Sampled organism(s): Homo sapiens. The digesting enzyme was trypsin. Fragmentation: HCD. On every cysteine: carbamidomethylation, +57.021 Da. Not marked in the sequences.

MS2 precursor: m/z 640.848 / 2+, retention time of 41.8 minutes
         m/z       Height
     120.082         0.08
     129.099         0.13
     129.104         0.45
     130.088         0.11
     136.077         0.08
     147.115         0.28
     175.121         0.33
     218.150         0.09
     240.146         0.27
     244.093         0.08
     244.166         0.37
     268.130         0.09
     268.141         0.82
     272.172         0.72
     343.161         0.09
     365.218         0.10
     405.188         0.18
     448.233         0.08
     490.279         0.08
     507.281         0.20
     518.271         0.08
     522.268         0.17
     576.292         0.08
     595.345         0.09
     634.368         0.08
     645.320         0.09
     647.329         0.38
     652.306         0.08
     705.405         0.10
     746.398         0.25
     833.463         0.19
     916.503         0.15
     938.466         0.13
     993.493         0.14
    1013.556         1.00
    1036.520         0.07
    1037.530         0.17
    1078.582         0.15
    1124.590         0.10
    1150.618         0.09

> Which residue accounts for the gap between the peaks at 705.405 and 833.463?
The spacing comes out at 128.058. That corresponds to glutamine (Q), residue mass 128.059.

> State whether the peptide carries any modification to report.
Yes, as follows: cyclisation to pyroglutamate on the N-terminus.

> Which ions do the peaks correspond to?
m/z 175.121: y1
m/z 240.146: a2
m/z 268.141: b2
m/z 405.188: b4-NH3
m/z 448.233: y3
m/z 507.281: y9++
m/z 518.271: b5-NH3
m/z 576.292: y4
m/z 634.368: b6
m/z 647.329: y5
m/z 705.405: b7
m/z 746.398: y6
m/z 833.463: b8
m/z 916.503: y8
m/z 993.493: b9
m/z 1013.556: y9

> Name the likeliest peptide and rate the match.
(pyro)-QRPGLVAQCLR
Confidence: 0.99

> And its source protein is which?
E3 ubiquitin-protein ligase HECTD3 (HECTD3, Q5T447), residues 451 to 461.

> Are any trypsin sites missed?
None were missed.

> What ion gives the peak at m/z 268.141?
You are looking at b2 at m/z 268.141, which corresponds to the first 2 residues (QR), charge 1+.

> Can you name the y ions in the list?
y1, y3, y4, y5, y6, y8 and y9.